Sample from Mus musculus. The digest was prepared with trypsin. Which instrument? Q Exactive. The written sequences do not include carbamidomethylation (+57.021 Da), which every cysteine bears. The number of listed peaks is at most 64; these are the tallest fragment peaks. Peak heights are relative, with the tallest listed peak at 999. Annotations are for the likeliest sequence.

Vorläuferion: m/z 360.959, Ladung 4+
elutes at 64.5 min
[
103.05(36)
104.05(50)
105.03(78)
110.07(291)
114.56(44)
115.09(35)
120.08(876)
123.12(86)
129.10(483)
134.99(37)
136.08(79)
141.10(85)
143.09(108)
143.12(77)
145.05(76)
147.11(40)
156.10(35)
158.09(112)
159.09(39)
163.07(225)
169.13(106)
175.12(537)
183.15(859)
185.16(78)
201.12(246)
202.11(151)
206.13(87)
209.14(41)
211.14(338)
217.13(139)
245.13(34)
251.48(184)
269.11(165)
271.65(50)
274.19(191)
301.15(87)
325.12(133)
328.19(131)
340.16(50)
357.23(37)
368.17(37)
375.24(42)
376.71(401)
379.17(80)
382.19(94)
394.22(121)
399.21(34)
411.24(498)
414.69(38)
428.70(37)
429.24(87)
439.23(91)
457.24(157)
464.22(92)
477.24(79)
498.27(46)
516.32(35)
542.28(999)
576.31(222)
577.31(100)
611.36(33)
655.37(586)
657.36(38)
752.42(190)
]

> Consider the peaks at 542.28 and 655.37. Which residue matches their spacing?
The peaks are 113.09 apart, matching leucine or isoleucine (L/I) with residue mass 113.08.

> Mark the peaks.
175.12,y1
274.19,y2
411.24,y3
206.13,y3²⁺
542.28,y4
271.65,y4²⁺
655.37,y5
328.19,y5²⁺
752.42,y6
376.71,y6²⁺
251.48,y6³⁺
375.24,b3
576.31,b6
158.09,y1-NH3
394.22,y3-NH3
357.23,b3-H2O
183.15,internal LP-CO
211.14,internal LP
217.13,internal LM-CO
245.13,internal LM
269.11,internal MH
301.15,internal VSGG
368.17,internal MHV
382.19,internal LMH
104.05,imm M
110.07,imm H
120.08,imm F

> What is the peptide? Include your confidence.
FKVSGGLPLMHVR (confidence 0.99)

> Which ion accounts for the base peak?
The peak at m/z 542.28 is y4: the last 4 residues (MHVR), charge 1+.

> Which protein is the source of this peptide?
Intermembrane lipid transfer protein VPS13C (Vps13c, Q8BX70), residues 803 to 815.